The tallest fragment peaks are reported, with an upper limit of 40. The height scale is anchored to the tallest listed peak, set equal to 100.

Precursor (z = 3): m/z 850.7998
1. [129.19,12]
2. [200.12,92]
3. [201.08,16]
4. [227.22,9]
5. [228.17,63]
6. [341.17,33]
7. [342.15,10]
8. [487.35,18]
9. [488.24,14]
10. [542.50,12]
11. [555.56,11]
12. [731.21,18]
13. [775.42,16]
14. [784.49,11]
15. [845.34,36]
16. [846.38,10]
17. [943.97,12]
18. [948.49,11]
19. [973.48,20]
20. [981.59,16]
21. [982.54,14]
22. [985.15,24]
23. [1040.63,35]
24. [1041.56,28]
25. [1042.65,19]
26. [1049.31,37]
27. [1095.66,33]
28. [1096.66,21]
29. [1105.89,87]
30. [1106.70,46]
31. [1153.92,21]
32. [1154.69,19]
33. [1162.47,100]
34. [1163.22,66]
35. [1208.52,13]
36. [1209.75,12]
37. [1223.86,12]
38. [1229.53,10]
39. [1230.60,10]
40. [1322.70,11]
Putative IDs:
1) NIILEERIQVLQQQNEDLKAR 0.90
Modified residues: none
Chemical formula: C109H188N34O36
Monoisotopic mass: 2549.3925 Da
Matched intensity: 53%
Cleavages seen: 9 of 20
Protein: Microtubule-associated tumor suppressor candidate 2 homolog (Mtus2, Q3UHD3)
Location: 1254-1274
Observed mass: 2549.378 Da
Labelled peaks: a(2) at 200.12, b(2) or y(2)-H2O at 228.17, b(3) at 341.17, y(4) at 487.35, b(9)++ at 555.56, y(19)+++ at 775.42, y(7) at 845.34, y(7) iso1 at 846.38, y(8) at 973.48, b(8) at 981.59, y(17)++ at 1049.31, y(18)++ at 1105.89, y(19)++ at 1162.47, y(10) at 1229.53, y(10) iso1 at 1230.60

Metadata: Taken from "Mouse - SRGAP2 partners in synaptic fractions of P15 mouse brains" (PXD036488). Sample species: Mus musculus. Recorded for this sample: strain: Swiss; material: brain synaptic membrane fraction; time: postnatal day 15; extract: co-immunoprecipitation, on-bead tryptic digest. The sample was digested using trypsin. For these measurements the instrument was Orbitrap Fusion and fragmentation was done by HCD. MS2 resolution: low (0.5 m/z tolerance).